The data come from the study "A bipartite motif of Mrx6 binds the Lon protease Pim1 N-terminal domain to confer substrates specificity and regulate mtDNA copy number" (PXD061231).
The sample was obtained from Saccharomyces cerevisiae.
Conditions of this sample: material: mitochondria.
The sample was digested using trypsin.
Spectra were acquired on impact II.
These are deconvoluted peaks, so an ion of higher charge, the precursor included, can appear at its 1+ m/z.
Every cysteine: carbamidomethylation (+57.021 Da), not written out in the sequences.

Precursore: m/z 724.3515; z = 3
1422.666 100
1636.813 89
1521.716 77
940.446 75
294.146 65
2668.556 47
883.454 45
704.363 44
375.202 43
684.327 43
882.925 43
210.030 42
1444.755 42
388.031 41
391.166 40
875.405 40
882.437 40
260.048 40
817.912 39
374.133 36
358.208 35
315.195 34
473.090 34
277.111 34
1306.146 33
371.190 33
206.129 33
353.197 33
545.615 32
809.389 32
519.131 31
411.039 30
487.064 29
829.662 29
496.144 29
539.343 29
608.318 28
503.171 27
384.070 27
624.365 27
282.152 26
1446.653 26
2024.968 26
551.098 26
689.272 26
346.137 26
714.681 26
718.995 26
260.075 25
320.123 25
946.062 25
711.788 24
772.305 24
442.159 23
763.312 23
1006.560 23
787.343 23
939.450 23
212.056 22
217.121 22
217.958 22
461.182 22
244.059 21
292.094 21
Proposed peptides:
1) GWLKDIEGEHEQVLENFQ | 90%
Chemical formula: C97H143N25O32
Calculated monoisotopic mass: 2170.0331 Da
Intensity explained: 20%
Bond coverage: 6 of 17
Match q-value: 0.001
Protein match: Glycerol kinase (GUT1, P32190)
Species: Saccharomyces cerevisiae
Order not shown by the fragments: G1-Q12
Fragment ions:
m/z 1422.666: b12
m/z 1521.716: b13
m/z 294.146: y2
m/z 391.166: y3-NH3
m/z 882.437: b15(2+)
m/z 817.912: b14(2+)
m/z 809.389: b14-NH3(2+)
m/z 2024.968: b17
m/z 939.450: b16(2+)